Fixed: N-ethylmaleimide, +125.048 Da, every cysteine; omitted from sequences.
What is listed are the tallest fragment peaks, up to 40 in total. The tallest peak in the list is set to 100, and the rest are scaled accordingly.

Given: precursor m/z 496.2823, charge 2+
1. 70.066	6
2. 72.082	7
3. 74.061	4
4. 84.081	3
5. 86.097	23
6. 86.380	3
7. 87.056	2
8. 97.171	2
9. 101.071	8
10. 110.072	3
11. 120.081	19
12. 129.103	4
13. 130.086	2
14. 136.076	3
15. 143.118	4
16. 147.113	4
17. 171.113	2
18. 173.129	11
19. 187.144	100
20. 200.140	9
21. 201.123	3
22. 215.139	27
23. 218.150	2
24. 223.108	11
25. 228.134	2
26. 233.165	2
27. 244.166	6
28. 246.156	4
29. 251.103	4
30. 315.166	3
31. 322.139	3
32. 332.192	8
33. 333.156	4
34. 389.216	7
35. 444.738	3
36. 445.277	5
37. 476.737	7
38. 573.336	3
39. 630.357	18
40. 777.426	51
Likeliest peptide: TLFGQLNAK
How sure: almost certain, 99%
Competing matches: none
PTMs: none
Elemental formula: C45H74N12O13
Theoretical neutral mass: 990.5498 Da
Share of listed intensity explained: 80%
Bond coverage: 7 of 8
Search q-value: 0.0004
Protein: Methionine--tRNA ligase, cytoplasmic (MetRS, A1ZBE9)
Organism: Drosophila melanogaster
Precursor neutral mass: 990.550 Da
Stretches of unproven order: T1-L2
Peaks accounted for: 187.144 is a2 | 777.426 is y7 | 215.139 is b2 | 86.097 is Imm-L/I | 120.081 is Imm-F | 630.357 is y6 | 200.140 is y2-H2O | 332.192 is y3 | 101.071 is Imm-Q | 389.216 is y7++ | 445.277 is y4 | 129.103 is y1-H2O | 74.061 is a1 | 147.113 is y1 | 333.156 is FGQ internal | 84.081 is Imm-K-NH3 | 201.123 is y2-NH3 | 573.336 is y5 | 315.166 is y3-NH3 | 218.150 is y2 | 228.134 is LN internal | 87.056 is Imm-N | 130.086 is y1-NH3

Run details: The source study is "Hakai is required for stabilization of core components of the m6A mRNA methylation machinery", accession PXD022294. The specimen is from Drosophila melanogaster. Experimental condition: strain: S2R+; material: cells; genotype: control knockdown (lacZ dsRNA). Enzyme: trypsin. Acquired on Q Exactive Plus with HCD.